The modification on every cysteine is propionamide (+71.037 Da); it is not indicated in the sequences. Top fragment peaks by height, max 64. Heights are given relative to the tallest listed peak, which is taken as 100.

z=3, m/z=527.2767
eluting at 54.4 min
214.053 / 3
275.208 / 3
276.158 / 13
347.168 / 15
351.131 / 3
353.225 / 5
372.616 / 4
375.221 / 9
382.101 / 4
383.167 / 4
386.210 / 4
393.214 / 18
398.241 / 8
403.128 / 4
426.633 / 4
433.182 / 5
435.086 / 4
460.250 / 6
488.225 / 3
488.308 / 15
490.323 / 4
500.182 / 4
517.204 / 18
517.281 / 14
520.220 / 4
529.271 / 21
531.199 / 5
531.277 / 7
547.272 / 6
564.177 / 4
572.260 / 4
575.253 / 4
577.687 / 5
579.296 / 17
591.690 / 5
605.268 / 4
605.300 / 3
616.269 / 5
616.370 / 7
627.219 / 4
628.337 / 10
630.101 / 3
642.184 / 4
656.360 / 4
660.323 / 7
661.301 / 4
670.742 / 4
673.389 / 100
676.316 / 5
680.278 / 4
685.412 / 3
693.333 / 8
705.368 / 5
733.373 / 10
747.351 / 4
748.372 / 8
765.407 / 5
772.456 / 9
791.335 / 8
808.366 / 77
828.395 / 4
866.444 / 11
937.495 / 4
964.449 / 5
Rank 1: KYTWNDVGQLVEK
P(correct): 99%
Chemical formula: C72H110N18O22 | Monoisotopic mass: 1578.8042 Da | Mass error: +2.6 ppm | Explained intensity: 57% | Cleavages seen: 9 of 12 | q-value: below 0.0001 | Taxon: Homo sapiens
Annotated peaks: 276.158 [y2], 375.221 [y3], 488.308 [y4], 616.370 [y5], 673.389 [y6], 772.456 [y7], 393.214 [b3], 579.296 [b4], 693.333 [b5], 347.168 [b5²⁺], 808.366 [b6], 964.449 [b8], 656.360 [y6-NH3], 676.316 [b5-NH3], 791.335 [b6-NH3], 398.241 [VGQL internal], 517.204 [TWND internal]

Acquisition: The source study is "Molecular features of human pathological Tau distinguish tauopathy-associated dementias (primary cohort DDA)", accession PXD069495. Sample from Homo sapiens. Sample details: material: cerebral cortex; clinical group: Alzheimer disease; extract: sarkosyl-insoluble fraction. Proteins were digested with trypsin. Recorded on timsTOF Pro.